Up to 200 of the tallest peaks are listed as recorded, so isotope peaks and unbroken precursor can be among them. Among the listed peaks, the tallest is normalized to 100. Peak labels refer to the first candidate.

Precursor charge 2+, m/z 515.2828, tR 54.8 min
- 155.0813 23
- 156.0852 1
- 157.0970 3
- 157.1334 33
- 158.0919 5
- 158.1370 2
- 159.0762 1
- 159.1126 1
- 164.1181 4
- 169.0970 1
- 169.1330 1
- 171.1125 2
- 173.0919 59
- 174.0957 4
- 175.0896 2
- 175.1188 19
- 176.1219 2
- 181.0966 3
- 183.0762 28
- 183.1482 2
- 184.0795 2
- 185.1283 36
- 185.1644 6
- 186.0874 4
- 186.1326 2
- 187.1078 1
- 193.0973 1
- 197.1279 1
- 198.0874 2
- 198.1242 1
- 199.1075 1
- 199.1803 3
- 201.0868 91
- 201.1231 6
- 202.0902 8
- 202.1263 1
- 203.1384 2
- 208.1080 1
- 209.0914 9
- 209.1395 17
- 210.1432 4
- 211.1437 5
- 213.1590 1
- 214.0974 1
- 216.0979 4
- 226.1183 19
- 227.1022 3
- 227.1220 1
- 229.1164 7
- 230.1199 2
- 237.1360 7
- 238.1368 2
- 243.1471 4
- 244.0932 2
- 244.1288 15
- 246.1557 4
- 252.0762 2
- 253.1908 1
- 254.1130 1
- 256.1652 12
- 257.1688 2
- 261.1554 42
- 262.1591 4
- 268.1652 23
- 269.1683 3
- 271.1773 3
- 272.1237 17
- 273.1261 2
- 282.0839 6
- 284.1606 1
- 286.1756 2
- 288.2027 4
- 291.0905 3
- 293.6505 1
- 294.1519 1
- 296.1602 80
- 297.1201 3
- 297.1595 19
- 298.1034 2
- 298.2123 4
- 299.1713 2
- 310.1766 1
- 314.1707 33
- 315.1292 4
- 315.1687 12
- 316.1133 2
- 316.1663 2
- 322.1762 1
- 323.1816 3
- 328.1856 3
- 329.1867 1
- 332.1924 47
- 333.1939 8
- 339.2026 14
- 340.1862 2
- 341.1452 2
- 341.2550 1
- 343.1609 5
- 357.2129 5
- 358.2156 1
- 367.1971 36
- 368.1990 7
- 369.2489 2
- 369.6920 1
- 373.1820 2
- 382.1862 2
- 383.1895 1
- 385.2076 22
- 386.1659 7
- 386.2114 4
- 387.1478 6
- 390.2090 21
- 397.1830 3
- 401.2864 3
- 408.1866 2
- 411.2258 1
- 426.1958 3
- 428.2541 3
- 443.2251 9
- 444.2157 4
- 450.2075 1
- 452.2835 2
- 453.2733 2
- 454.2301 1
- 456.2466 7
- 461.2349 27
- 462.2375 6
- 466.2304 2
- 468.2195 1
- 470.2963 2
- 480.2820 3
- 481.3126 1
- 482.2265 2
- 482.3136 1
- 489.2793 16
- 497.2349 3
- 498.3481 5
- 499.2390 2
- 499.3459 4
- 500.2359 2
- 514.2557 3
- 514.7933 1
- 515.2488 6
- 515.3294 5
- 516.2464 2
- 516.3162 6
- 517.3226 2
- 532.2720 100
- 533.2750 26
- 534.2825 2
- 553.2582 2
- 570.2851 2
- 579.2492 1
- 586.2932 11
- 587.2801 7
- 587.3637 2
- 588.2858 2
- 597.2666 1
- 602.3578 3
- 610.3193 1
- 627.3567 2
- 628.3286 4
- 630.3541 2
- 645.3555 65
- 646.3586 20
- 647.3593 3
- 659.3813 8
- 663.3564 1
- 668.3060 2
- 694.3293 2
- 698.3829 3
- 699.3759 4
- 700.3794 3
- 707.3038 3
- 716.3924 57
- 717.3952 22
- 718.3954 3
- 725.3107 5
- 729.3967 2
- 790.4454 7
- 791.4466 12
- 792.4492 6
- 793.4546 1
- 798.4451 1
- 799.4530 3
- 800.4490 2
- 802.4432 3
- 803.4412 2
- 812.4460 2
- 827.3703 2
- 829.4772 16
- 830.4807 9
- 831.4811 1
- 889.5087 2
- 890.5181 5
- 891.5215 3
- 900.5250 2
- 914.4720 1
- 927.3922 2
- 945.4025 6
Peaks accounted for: 261.1554 is y2 | 332.1924 is y3 | 461.2349 is y4 | 532.2720 is y5 | 645.3555 is y6 | 323.1816 is y6^2+ | 716.3924 is y7 | 829.4772 is y8 | 201.0868 is b2 | 314.1707 is b3 | 385.2076 is b4 | 243.1471 is y2-H2O | 244.1288 is y2-NH3 | 315.1687 is y3-NH3 | 443.2251 is y4-H2O | 628.3286 is y6-NH3 | 812.4460 is y8-NH3 | 183.0762 is b2-H2O | 296.1602 is b3-H2O | 367.1971 is b4-H2O | 480.2820 is b5-H2O | 173.0919 is a2 | 286.1756 is a3 | 357.2129 is a4 | 157.1334 is internal AL-CO | 158.0919 is internal AN-CO | 185.1283 is internal AL | 186.0874 is internal AN | 254.1130 is internal AEA-H2O | 256.1652 is internal ALA | 272.1237 is internal AEA | 297.1201 is internal EAN-H2O | 298.2123 is internal LAI | 315.1292 is internal EAN | 369.2489 is internal ALAI | 386.1659 is internal AEAN | 158.1370 is internal AL-CO 13C | 174.0957 is a2 13C | 184.0795 is b2-H2O 13C | 186.1326 is internal AL 13C | 202.0902 is b2 13C | 257.1688 is internal ALA 13C | 262.1591 is y2 13C | 273.1261 is internal AEA 13C | 333.1939 is y3 13C | 358.2156 is a4 13C | 368.1990 is b4-H2O 13C | 386.2114 is b4 13C | 462.2375 is y4 13C | 533.2750 is y5 13C | 534.2825 is y5 13C2 | 646.3586 is y6 13C | 647.3593 is y6 13C2 | 717.3952 is y7 13C | 718.3954 is y7 13C2 | 830.4807 is y8 13C | 831.4811 is y8 13C2
Sequence: EALAIAEANK, 0.99
Calculated monoisotopic mass: 1028.5502 Da
Precursor error: +0.8 ppm
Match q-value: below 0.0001
Residues the ladder does not order: E1-A2, N9-K10
Likely interfering peptide: TGHTAEAGYGLVGSAR (3+), giving 159.0762 is b2 | 175.1188 is y1 | 246.1557 is y2 | 390.2090 is y4 | 397.1830 is b4 | 468.2195 is b5 | 489.2793 is y5 | 597.2666 is b6 | 602.3578 is y6 | 659.3813 is y7 | 945.4025 is b10

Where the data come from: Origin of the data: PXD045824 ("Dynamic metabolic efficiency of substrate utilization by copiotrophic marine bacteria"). Organisms in this study: Alteromonas macleodii and Ruegeria pomeroyi DSS-3. Protein extracts, tryptic digest; trap and C18 Reprosil-Gold nanoLC column, 190 min formic acid/acetonitrile gradient; Orbitrap Fusion, orbitrap MS1 at 240000 resolution, data-dependent ion-trap MS/MS, label-free. The sample: strain: DSS-3; material: cells; medium: acetate. The protein sample was treated with trypsin for digestion. Recorded on Orbitrap Fusion.